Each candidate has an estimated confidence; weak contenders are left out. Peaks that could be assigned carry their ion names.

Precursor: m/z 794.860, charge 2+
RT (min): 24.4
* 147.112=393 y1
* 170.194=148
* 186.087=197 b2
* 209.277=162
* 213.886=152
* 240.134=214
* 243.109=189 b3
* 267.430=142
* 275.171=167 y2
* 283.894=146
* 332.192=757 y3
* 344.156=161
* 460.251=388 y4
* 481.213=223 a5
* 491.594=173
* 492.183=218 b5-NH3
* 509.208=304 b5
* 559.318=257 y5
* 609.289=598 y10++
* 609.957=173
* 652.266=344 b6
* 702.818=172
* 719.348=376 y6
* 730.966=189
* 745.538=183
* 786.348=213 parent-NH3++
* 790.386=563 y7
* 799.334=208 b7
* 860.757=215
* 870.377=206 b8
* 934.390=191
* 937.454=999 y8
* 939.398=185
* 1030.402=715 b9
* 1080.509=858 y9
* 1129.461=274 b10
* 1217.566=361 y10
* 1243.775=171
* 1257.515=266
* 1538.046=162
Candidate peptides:
#1 ANGEHE[Methyl]FAC[Carbamidomethyl]VQGQK, high
Modifications: methylation on E6 and carbamidomethylation on C9
Chemical formula: C66H101N21O23S
Calculated mass: 1587.7100 Da
Intensity explained: 73%
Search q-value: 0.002
Taxon: Flavobacterium johnsoniae
Precursor neutral mass: 1587.705 Da
Order not shown by the fragments: A1-N2

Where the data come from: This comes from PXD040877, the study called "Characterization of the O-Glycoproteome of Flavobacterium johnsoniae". The analysed material came from Flavobacterium johnsoniae UW101. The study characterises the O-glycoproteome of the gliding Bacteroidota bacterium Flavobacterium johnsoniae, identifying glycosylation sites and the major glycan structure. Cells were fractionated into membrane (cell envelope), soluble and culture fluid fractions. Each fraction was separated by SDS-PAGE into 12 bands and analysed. Experimental condition: strain: UW101; extract: SDS-PAGE gel bands, trypsin digest. Digestion of the proteins employed trypsin. Measurements were performed with Orbitrap Fusion Lumos as the instrument.